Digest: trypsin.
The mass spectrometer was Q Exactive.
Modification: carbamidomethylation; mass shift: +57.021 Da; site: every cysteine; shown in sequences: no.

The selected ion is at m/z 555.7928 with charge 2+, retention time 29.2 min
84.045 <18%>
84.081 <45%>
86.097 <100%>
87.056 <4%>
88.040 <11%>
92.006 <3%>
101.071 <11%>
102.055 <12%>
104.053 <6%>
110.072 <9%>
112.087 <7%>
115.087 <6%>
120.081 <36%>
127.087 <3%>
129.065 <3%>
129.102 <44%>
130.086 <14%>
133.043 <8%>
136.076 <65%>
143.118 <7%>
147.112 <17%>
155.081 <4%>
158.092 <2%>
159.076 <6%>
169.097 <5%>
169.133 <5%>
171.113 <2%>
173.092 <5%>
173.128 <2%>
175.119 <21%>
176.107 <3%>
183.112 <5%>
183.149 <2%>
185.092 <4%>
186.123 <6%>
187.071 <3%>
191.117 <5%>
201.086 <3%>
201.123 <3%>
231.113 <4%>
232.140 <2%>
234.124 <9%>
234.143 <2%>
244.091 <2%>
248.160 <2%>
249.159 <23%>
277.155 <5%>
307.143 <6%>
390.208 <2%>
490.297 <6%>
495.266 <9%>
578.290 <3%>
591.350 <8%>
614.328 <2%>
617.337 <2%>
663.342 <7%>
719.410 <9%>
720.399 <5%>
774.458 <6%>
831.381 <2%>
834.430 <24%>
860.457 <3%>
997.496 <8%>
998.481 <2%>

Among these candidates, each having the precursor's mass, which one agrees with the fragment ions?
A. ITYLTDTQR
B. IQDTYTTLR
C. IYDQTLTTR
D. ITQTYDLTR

Choose C, IYDQTLTTR. Matched b and y ions per candidate: 2 for A, 3 for B, 7 for C and 2 for D.

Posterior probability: 99%
Interpreted peaks:
y1: 175.119
y4: 490.297
y5: 591.350
y6: 719.410
y7: 834.430
y8: 997.496
b2: 277.155
y1-NH3: 158.092
a2: 249.159
internal-DQ: 244.091
imm. Q-NH3: 84.045
imm. L/I: 86.097
imm. D: 88.040
imm. Q: 101.071
imm. R-NH3: 112.087
imm. Y: 136.076